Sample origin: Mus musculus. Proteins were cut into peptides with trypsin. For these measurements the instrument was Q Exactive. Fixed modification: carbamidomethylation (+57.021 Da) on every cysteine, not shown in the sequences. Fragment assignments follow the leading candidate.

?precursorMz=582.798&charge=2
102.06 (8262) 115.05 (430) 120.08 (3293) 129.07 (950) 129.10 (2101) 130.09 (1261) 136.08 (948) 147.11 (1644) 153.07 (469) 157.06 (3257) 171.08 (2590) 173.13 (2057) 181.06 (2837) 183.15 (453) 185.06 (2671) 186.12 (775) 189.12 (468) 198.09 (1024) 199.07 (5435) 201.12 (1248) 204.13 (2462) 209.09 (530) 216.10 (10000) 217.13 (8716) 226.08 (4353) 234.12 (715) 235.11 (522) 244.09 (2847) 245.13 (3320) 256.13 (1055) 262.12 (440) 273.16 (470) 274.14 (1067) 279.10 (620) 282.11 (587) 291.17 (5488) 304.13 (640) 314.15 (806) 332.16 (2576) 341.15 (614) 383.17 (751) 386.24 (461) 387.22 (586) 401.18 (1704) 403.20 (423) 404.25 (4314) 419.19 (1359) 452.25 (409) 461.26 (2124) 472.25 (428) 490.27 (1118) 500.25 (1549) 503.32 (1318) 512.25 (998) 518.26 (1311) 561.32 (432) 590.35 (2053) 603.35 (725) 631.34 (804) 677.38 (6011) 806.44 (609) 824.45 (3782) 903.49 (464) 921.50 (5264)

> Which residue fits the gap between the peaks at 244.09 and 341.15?
Gap of 97.06 observed, consistent with residue mass 97.05 for proline (P).

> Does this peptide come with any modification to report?
No modifications to list.

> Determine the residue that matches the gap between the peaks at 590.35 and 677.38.
That is a gap of 87.03, so it matches serine (S) (residue mass 87.03).

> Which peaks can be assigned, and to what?
147.11 y1+ | 204.13 y2+ | 291.17 y3+ | 404.25 y4+ | 503.32 y5+ | 590.35 y6+ | 677.38 y7+ | 824.45 y8+ | 921.50 y9+ | 461.26 y9++ | 244.09 b2+ | 341.15 b3+ | 129.10 y1-H2O+ | 130.09 y1-NH3+ | 186.12 y2-H2O+ | 273.16 y3-H2O+ | 274.14 y3-NH3+ | 386.24 y4-H2O+ | 387.22 y4-NH3+ | 806.44 y8-H2O+ | 903.49 y9-H2O+ | 452.25 y9-H2O++ | 226.08 b2-H2O+ | 216.10 a2+ | 173.13 LS-CO internal | 201.12 LS internal | 217.13 PF-CO internal | 235.11 FS internal | 245.13 PF internal | 314.15 PFS-H2O internal | 332.16 PFS internal | 419.19 PFSS internal | 518.26 PFSSV internal | 631.34 PFSSVL internal | 102.06 Imm-E | 120.08 Imm-F

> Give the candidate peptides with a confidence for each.
NEPFSSVLSGK (99%)

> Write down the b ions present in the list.
b2 and b3.

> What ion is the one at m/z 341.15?
The peak at m/z 341.15 belongs to b3+, i.e. the first 3 residues (NEP), charge 1+.

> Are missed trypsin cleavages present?
None present.